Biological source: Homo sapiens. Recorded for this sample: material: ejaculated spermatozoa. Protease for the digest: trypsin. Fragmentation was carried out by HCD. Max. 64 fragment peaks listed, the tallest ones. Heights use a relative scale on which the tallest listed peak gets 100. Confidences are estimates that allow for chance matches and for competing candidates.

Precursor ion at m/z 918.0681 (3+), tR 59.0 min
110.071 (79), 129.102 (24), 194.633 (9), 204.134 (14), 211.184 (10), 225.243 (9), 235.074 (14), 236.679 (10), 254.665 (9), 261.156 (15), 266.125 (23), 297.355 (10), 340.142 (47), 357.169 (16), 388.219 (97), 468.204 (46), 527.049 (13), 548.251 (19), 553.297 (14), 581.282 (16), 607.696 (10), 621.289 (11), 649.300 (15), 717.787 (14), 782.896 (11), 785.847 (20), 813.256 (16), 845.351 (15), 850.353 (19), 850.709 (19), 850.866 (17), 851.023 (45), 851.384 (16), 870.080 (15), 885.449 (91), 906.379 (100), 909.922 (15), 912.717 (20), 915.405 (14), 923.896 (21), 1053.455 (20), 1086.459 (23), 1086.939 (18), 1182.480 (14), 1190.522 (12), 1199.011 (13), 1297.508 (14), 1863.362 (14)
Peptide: MAHQLGHNLGMQHDEFPC[+57.0215]TC[+57.0215]PSGK - secure, 99%
Formula: C114H174N36O36S4; Bonds covered: 13 of 23; Protein: Disintegrin and metalloproteinase domain-containing protein 7 (ADAM7, Q9H2U9); Measured neutral mass: 2751.182 Da
Assignments:
110.071 79 H immonium
129.102 24 y1-H2O
194.633 9 n/a
204.134 14 y2
211.184 10 n/a
225.243 9 n/a
235.074 14 n/a
236.679 10 n/a
254.665 9 n/a
261.156 15 n/a
266.125 23 int. HQ
297.355 10 n/a
340.142 47 b3
357.169 16 n/a
388.219 97 y4
468.204 46 b4
527.049 13 n/a
548.251 19 y5
553.297 14 n/a
581.282 16 b5
607.696 10 n/a
621.289 11 b6-NH3
649.300 15 y6
717.787 14 y12 2+
782.896 11 n/a
785.847 20 b14 2+
813.256 16 n/a
845.351 15 n/a
850.353 19 n/a
850.709 19 y22 3+
850.866 17 n/a
851.023 45 n/a
851.384 16 n/a
870.080 15 n/a
885.449 91 n/a
906.379 100 y8
909.922 15 n/a
912.717 20 n/a
915.405 14 b16-NH3 2+
923.896 21 b16 2+
1053.455 20 y9
1086.459 23 y19 2+
1086.939 18 n/a
1182.480 14 y10
1190.522 12 n/a
1199.011 13 n/a
1297.508 14 y11
1863.362 14 n/a